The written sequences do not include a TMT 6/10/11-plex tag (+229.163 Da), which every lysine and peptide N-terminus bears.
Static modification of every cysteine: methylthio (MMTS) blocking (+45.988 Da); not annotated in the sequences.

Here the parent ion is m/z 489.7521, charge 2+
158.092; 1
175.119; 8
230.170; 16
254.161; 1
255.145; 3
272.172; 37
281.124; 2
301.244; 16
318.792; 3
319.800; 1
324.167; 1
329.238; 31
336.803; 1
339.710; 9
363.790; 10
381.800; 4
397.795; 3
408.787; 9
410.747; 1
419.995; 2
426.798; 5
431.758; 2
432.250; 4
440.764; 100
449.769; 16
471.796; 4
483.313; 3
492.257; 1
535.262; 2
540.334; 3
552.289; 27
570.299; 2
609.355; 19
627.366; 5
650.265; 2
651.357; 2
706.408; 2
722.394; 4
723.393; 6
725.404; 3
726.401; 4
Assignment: VPGGS(ph)PR
Conf.: near certain
PTMs: phosphorylation on S5
Elemental formula: C36[13C]4H69N11[15N]O14P
Precursor error: -0.2 ppm
Backbone bonds with an ion: 5 of 6
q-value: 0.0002
Protein's organism: Mus musculus
Interpreted peaks: y1 at 175.119; y2 at 272.172; y6 at 650.265; b1 at 329.238; b3 at 483.313; b4 at 540.334; y1-NH3 at 158.092; y2-H2O at 254.161; y2-NH3 at 255.145; y6-H3PO4 at 552.289; b5-H3PO4 at 609.355; b6-H3PO4 at 706.408; a1 at 301.244; prec-H3PO4++ at 440.764; cleaved tag at 230.170

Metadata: Sample origin: Mus musculus. The sample: strain: C57BL/6J; material: quadriceps muscle; extract: TiO2 phosphopeptide enrichment (acetyl-lysine flow-through); sex: male; mixed groups: young, aged, aged + Corylin, pooled reference. The proteins had been digested by trypsin. Recorded on Orbitrap Fusion Lumos.